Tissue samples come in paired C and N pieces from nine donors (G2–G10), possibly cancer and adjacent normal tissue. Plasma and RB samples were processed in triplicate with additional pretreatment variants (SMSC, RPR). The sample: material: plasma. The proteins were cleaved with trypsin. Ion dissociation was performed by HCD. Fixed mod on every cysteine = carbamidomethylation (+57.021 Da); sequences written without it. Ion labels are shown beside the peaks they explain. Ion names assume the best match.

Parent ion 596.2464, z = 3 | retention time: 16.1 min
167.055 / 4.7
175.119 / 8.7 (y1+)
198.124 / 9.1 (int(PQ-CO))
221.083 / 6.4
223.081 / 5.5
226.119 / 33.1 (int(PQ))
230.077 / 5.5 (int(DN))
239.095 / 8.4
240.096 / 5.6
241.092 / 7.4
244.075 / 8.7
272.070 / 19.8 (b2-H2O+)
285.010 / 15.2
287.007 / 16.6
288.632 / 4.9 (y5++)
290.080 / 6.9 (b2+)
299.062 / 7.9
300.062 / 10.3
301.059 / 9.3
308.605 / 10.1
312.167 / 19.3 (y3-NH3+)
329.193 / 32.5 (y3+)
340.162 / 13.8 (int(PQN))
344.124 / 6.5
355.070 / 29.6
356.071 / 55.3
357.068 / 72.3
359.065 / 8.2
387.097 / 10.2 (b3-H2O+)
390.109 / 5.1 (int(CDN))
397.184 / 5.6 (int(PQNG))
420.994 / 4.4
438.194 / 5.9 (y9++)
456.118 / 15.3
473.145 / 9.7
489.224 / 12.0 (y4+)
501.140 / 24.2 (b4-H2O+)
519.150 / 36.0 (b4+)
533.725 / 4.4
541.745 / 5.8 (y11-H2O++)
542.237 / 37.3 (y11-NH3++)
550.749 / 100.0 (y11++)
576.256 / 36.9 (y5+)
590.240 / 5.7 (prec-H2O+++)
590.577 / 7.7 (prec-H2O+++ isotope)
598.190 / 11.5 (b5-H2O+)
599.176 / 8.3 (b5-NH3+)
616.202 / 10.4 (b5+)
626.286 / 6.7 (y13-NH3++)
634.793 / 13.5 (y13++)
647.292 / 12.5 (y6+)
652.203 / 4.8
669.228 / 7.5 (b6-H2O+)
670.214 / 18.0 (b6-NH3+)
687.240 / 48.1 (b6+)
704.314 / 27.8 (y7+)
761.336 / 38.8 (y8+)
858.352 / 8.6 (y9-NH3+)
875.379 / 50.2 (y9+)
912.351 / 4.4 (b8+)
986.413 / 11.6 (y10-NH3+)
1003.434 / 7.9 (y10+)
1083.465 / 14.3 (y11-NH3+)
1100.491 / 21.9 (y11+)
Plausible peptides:
1. ECDNPAPQNGGASCPGR	almost certain, 99%
Chemical formula: C68H107N25O28S2; Monoisotopic mass: 1785.7159 Da; Precursor mass error: +0.8 ppm; Explained intensity: 70%; Measured neutral mass: 1785.717 Da